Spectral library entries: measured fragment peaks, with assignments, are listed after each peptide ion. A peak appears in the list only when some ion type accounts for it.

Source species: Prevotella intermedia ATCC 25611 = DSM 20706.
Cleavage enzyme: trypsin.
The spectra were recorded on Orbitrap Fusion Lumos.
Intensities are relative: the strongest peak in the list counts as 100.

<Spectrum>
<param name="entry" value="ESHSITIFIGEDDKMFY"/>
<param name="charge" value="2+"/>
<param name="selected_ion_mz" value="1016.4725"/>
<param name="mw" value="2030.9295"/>
<peakList>
<Peak mz="110.071" intensity="51" annotation="imm. H"/>
<Peak mz="120.080" intensity="27" annotation="imm. F"/>
<Peak mz="136.075" intensity="18" annotation="imm. Y"/>
<Peak mz="187.071" intensity="17" annotation="int(GE)"/>
<Peak mz="225.098" intensity="40" annotation="int(SH)"/>
<Peak mz="244.129" intensity="24" annotation="int(DK)"/>
<Peak mz="261.160" intensity="15" annotation="int(IF)"/>
<Peak mz="302.098" intensity="13" annotation="int(GED)"/>
<Peak mz="329.150" intensity="18" annotation="y(2)"/>
<Peak mz="336.130" intensity="60" annotation="b(3)-H2O"/>
<Peak mz="354.141" intensity="58" annotation="b(3)"/>
<Peak mz="359.156" intensity="18" annotation="int(DDK)"/>
<Peak mz="362.208" intensity="13" annotation="int(TIF)"/>
<Peak mz="413.178" intensity="11" annotation="a(4)"/>
<Peak mz="417.125" intensity="26" annotation="int(GEDD)"/>
<Peak mz="423.163" intensity="100" annotation="b(4)-H2O"/>
<Peak mz="441.173" intensity="87" annotation="b(4)"/>
<Peak mz="526.263" intensity="12" annotation="a(5)"/>
<Peak mz="536.247" intensity="72" annotation="b(5)-H2O"/>
<Peak mz="554.258" intensity="35" annotation="b(5)"/>
<Peak mz="588.286" intensity="19" annotation="y(4)"/>
<Peak mz="637.295" intensity="75" annotation="b(6)-H2O"/>
<Peak mz="655.305" intensity="47" annotation="b(6)"/>
<Peak mz="703.312" intensity="12" annotation="y(5)"/>
<Peak mz="750.379" intensity="72" annotation="b(7)-H2O"/>
<Peak mz="768.391" intensity="34" annotation="b(7)"/>
<Peak mz="897.449" intensity="29" annotation="b(8)-H2O"/>
<Peak mz="915.459" intensity="47" annotation="b(8)"/>
<Peak mz="1004.404" intensity="23" annotation="y(8)"/>
<Peak mz="1028.544" intensity="21" annotation="b(9)"/>
<Peak mz="1117.490" intensity="11" annotation="y(9)"/>
<Peak mz="1264.563" intensity="15" annotation="y(10)"/>
<Peak mz="1265.564" intensity="17" annotation="y(10) isotope"/>
<Peak mz="1478.697" intensity="11" annotation="y(12)"/>
<Peak mz="1479.695" intensity="17" annotation="y(12) isotope"/>
</peakList>
</Spectrum>
Assignment confidence: 0.99

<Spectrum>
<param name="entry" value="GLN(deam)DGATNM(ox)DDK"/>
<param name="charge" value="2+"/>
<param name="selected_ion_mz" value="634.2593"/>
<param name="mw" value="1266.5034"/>
<peakList>
<Peak mz="129.102" intensity="40" annotation="y(1)-H2O"/>
<Peak mz="130.086" intensity="4" annotation="y(1)-NH3"/>
<Peak mz="143.118" intensity="100" annotation="a(2)"/>
<Peak mz="147.113" intensity="9" annotation="y(1)"/>
<Peak mz="171.113" intensity="29" annotation="b(2)"/>
<Peak mz="203.066" intensity="7" annotation="int(N(deam)D-CO)"/>
<Peak mz="231.061" intensity="11" annotation="int(N(deam)D)"/>
<Peak mz="262.140" intensity="13" annotation="y(2)"/>
<Peak mz="288.083" intensity="11" annotation="int(N(deam)DG)"/>
<Peak mz="359.121" intensity="4" annotation="int(N(deam)DGA)"/>
<Peak mz="377.168" intensity="8" annotation="y(3)"/>
<Peak mz="401.167" intensity="4" annotation="b(4)"/>
<Peak mz="425.174" intensity="3" annotation="y(8)-H2O++"/>
<Peak mz="460.205" intensity="5" annotation="y(4)-CH4SO"/>
<Peak mz="492.138" intensity="3" annotation="int(NM(ox)DD)"/>
<Peak mz="524.203" intensity="13" annotation="y(4)"/>
<Peak mz="540.200" intensity="3" annotation="y(10)-H2O++"/>
<Peak mz="549.208" intensity="3" annotation="y(10)++"/>
<Peak mz="574.248" intensity="5" annotation="y(5)-CH4SO"/>
<Peak mz="638.245" intensity="16" annotation="y(5)"/>
<Peak mz="675.295" intensity="16" annotation="y(6)-CH4SO"/>
<Peak mz="739.294" intensity="40" annotation="y(6)"/>
<Peak mz="746.334" intensity="5" annotation="y(7)-CH4SO"/>
<Peak mz="803.354" intensity="23" annotation="y(8)-CH4SO"/>
<Peak mz="810.331" intensity="10" annotation="y(7)"/>
<Peak mz="849.343" intensity="5" annotation="y(8)-H2O"/>
<Peak mz="867.352" intensity="39" annotation="y(8)"/>
<Peak mz="918.379" intensity="6" annotation="y(9)-CH4SO"/>
<Peak mz="982.378" intensity="12" annotation="y(9)"/>
<Peak mz="1033.408" intensity="29" annotation="y(10)-CH4SO"/>
<Peak mz="1079.394" intensity="7" annotation="y(10)-H2O"/>
<Peak mz="1097.406" intensity="44" annotation="y(10)"/>
</peakList>
</Spectrum>
Assignment confidence: 0.99

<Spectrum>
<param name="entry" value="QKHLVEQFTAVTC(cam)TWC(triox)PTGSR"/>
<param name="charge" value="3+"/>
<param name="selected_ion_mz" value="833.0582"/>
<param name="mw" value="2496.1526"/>
<peakList>
<Peak mz="110.071" intensity="1" annotation="imm. H"/>
<Peak mz="120.081" intensity="5" annotation="b(2)-H2O++"/>
<Peak mz="159.092" intensity="2" annotation="imm. W"/>
<Peak mz="173.092" intensity="1" annotation="int(TA)"/>
<Peak mz="175.119" intensity="8" annotation="y(1)"/>
<Peak mz="201.124" intensity="2" annotation="int(VT)"/>
<Peak mz="231.113" intensity="1" annotation="int(FT-H2O)"/>
<Peak mz="239.151" intensity="2" annotation="b(2)-H2O"/>
<Peak mz="240.098" intensity="1" annotation="int(EQ-H2O)"/>
<Peak mz="240.135" intensity="2" annotation="b(2)-NH3"/>
<Peak mz="249.124" intensity="1" annotation="int(FT)"/>
<Peak mz="258.109" intensity="1" annotation="int(EQ)"/>
<Peak mz="262.086" intensity="2" annotation="int(TC(cam))"/>
<Peak mz="262.151" intensity="12" annotation="y(2)"/>
<Peak mz="301.162" intensity="1" annotation="y(3)-H2O"/>
<Peak mz="302.150" intensity="1" annotation="y(3)-NH3"/>
<Peak mz="319.173" intensity="22" annotation="y(3)"/>
<Peak mz="363.134" intensity="1" annotation="int(TC(cam)T)"/>
<Peak mz="402.210" intensity="3" annotation="y(4)-H2O"/>
<Peak mz="420.221" intensity="5" annotation="y(4)"/>
<Peak mz="499.263" intensity="9" annotation="y(5)-H2O"/>
<Peak mz="517.274" intensity="100" annotation="y(5)"/>
<Peak mz="547.293" intensity="2" annotation="b(9)-H2O++"/>
<Peak mz="547.792" intensity="2" annotation="b(9)-H2O++ isotope"/>
<Peak mz="556.298" intensity="2" annotation="b(9)++"/>
<Peak mz="582.812" intensity="5" annotation="b(10)-H2O++"/>
<Peak mz="588.363" intensity="1" annotation="b(5)-H2O"/>
<Peak mz="589.348" intensity="2" annotation="b(5)-NH3"/>
<Peak mz="591.818" intensity="4" annotation="b(10)++"/>
<Peak mz="606.373" intensity="2" annotation="b(5)"/>
<Peak mz="632.346" intensity="1" annotation="b(11)-H2O++"/>
<Peak mz="632.843" intensity="1" annotation="b(11)-NH3++"/>
<Peak mz="641.352" intensity="2" annotation="b(11)++"/>
<Peak mz="650.257" intensity="4" annotation="y(6)-H2O"/>
<Peak mz="668.267" intensity="8" annotation="y(6)"/>
<Peak mz="682.872" intensity="1" annotation="b(12)-H2O++"/>
<Peak mz="683.365" intensity="1" annotation="b(12)-NH3++"/>
<Peak mz="718.391" intensity="1" annotation="b(6)-NH3"/>
<Peak mz="735.414" intensity="2" annotation="b(6)"/>
<Peak mz="846.449" intensity="2" annotation="b(7)-NH3"/>
<Peak mz="854.345" intensity="1" annotation="y(7)"/>
<Peak mz="863.474" intensity="2" annotation="b(7)"/>
<Peak mz="993.522" intensity="2" annotation="b(8)-NH3"/>
<Peak mz="1010.541" intensity="2" annotation="b(8)"/>
<Peak mz="1094.564" intensity="2" annotation="b(9)-NH3"/>
<Peak mz="1164.613" intensity="2" annotation="b(10)-H2O"/>
<Peak mz="1165.604" intensity="3" annotation="b(10)-NH3"/>
<Peak mz="1182.626" intensity="3" annotation="b(10)"/>
<Peak mz="1216.468" intensity="2" annotation="y(10)"/>
<Peak mz="1264.670" intensity="3" annotation="b(11)-NH3"/>
<Peak mz="1281.694" intensity="2" annotation="b(11)"/>
</peakList>
</Spectrum>
Assignment confidence: 0.90

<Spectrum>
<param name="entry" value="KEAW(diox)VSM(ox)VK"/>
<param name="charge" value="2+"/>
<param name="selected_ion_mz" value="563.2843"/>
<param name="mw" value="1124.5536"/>
<peakList>
<Peak mz="84.080" intensity="45" annotation="imm. K-NH3"/>
<Peak mz="101.107" intensity="10" annotation="a(1)"/>
<Peak mz="129.102" intensity="100" annotation="y(1)-H2O"/>
<Peak mz="130.086" intensity="11" annotation="y(1)-NH3"/>
<Peak mz="147.113" intensity="33" annotation="y(1)"/>
<Peak mz="230.150" intensity="6" annotation="a(2)"/>
<Peak mz="240.134" intensity="32" annotation="b(2)-H2O"/>
<Peak mz="246.181" intensity="11" annotation="y(2)"/>
<Peak mz="258.145" intensity="10" annotation="b(2)"/>
<Peak mz="311.171" intensity="6" annotation="b(3)-H2O"/>
<Peak mz="329.182" intensity="7" annotation="b(3)"/>
<Peak mz="393.217" intensity="7" annotation="y(3)"/>
<Peak mz="416.250" intensity="7" annotation="y(4)-CH4SO"/>
<Peak mz="480.250" intensity="19" annotation="y(4)"/>
<Peak mz="515.319" intensity="6" annotation="y(5)-CH4SO"/>
<Peak mz="531.285" intensity="30" annotation="parent-CH4SO++"/>
<Peak mz="554.281" intensity="13" annotation="parent-H2O++"/>
<Peak mz="554.771" intensity="7" annotation="parent-NH3++"/>
<Peak mz="579.318" intensity="18" annotation="y(5)"/>
<Peak mz="629.289" intensity="6" annotation="b(5)-NH3"/>
<Peak mz="804.425" intensity="19" annotation="y(7)-CH4SO"/>
<Peak mz="868.424" intensity="28" annotation="y(7)"/>
<Peak mz="915.453" intensity="5" annotation="b(8)-CH4SO"/>
<Peak mz="933.470" intensity="22" annotation="y(8)-CH4SO"/>
<Peak mz="979.454" intensity="6" annotation="b(8)"/>
<Peak mz="997.474" intensity="17" annotation="y(8)"/>
</peakList>
</Spectrum>
Assignment confidence: 0.90